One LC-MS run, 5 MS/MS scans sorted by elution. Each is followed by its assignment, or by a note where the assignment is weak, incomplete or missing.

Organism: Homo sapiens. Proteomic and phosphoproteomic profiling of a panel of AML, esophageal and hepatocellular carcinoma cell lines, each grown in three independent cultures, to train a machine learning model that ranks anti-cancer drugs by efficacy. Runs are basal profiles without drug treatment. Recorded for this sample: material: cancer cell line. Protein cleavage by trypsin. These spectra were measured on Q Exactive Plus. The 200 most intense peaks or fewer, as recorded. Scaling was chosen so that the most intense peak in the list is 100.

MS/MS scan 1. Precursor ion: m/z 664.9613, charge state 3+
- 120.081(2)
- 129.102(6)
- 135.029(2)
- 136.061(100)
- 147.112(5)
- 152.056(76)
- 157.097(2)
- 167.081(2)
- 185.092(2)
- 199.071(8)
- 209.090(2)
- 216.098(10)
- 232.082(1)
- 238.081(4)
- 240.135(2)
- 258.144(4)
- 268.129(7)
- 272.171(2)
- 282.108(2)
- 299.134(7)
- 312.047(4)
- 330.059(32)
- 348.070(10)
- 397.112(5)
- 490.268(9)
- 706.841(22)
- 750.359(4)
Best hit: SQT(+79.97)PSPSTLNIDHMEQK - 0.85; or something else - 0.15
Molecular formula: C79H130N23O33PS
Mass error: -2.0 ppm
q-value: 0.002
Assigned peaks:
y1-18: 129.10
y1: 147.11
b2-17: 199.07
b2: 216.10
y2-17: 258.14
y4^2+: 268.13
b3-98: 299.13
b3: 397.11
y12^2+: 706.84
y13^2+: 750.36

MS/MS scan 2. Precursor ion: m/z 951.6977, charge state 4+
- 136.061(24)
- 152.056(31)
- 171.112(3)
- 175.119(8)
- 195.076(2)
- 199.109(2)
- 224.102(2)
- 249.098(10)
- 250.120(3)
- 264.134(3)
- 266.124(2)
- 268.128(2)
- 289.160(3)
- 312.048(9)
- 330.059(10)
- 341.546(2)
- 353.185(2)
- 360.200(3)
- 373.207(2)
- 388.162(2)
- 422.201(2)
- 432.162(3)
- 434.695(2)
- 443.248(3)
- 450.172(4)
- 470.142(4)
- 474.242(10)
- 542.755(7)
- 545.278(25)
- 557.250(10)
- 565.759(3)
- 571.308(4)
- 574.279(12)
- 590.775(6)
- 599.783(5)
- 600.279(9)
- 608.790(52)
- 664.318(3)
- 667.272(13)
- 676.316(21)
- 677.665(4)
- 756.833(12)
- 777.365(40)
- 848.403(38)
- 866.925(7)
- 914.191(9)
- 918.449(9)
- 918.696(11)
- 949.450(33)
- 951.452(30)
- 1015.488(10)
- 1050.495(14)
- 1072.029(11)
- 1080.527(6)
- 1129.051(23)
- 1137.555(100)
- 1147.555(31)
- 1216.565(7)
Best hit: QHSNPGHAGPFPVVSVHNTTINPTS(+79.97)PTTATMANANR - 0.80; or something else - 0.20
Assigned peaks:
PT-28 internal: 171.11
y1: 175.12
PT internal: 199.11
b2-17: 249.10
b2: 266.12
y2: 289.16
y3: 360.20
MANA internal: 388.16
b9-18^2+: 434.70
b4-17: 450.17
y4: 474.24
y5: 545.28
b11-17^2+: 557.25
b11^2+: 565.76
y11^2+: 574.28
y12-98^2+: 608.79
y6: 676.32
y14^2+: 756.83
y7: 777.37
y8: 848.40
y9: 949.45
y10: 1050.50
b21-18^2+: 1080.53
b22-18^2+: 1137.56
y11: 1147.56
y12-98: 1216.57

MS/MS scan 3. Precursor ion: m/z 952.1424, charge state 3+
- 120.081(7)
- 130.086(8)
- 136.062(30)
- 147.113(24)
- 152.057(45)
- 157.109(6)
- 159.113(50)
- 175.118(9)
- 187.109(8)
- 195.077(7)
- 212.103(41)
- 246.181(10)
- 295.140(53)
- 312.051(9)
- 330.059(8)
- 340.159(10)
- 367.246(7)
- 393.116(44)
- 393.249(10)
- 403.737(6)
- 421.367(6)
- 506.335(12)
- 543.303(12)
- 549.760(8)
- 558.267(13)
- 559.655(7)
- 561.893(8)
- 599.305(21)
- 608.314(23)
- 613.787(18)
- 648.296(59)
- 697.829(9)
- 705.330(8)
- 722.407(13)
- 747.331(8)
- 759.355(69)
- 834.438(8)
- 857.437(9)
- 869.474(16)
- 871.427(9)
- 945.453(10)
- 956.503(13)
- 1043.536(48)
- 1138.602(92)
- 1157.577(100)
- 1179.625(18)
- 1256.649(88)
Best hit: SVPNT(+79.97)PLRPNQQSVVNSSFSELFVK - 0.70; or S(+79.97)VPNTPLRPNQQSVVNSSFSELFVK - 0.25
Assigned peaks (first sequence):
imm F: 120.08
y1-17: 130.09
y1: 147.11
a2: 159.11
b2: 187.11
PN internal: 212.10
y2: 246.18
PNQ internal: 340.16
PLR internal: 367.25
PNT(+79.97) internal: 393.12
y3: 393.25
y4: 506.34
b12-18^2+: 697.83
y6: 722.41
PNT(+79.97)PLR internal: 759.36
y7: 869.47
b8: 945.45
y8: 956.50
y9: 1043.54
y20^2+: 1138.60
y10: 1157.58
y11: 1256.65

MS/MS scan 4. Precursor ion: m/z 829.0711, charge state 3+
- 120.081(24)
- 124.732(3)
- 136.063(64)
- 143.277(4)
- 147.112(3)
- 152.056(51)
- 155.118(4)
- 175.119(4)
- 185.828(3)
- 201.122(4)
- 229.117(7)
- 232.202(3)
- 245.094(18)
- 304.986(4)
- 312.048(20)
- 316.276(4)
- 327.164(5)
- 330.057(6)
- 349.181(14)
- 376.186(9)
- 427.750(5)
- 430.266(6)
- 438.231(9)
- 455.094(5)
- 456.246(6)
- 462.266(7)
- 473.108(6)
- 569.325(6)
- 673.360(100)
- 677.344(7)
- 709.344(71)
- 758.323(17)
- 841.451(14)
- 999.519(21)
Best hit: LSVSSLLAAGAPM(+15.99)SSSAS(+79.97)VPNLSSR - 0.90
Molecular formula: C100H174N29O40PS
Mass error: -0.7 ppm
Assigned peaks:
y1: 175.12
b2: 201.12
PM(+15.99) internal: 245.09
y3: 349.18
b5-18: 456.25
y4: 462.27
b6-18: 569.33
y6: 673.36
y14-98^2+: 709.34
y14^2+: 758.32
y8-98: 841.45
y10-98: 999.52

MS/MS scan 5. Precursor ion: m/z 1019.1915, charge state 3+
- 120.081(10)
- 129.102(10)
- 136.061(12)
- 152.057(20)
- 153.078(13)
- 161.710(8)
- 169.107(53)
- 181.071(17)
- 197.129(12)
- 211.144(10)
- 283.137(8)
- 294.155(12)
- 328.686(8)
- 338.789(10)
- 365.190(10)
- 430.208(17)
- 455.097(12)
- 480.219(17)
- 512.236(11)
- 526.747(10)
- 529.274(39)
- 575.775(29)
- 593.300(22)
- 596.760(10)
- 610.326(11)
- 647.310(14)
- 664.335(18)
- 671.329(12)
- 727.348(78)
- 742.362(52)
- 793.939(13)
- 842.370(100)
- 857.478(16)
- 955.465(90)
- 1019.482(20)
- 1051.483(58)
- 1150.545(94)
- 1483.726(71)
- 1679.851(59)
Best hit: unassigned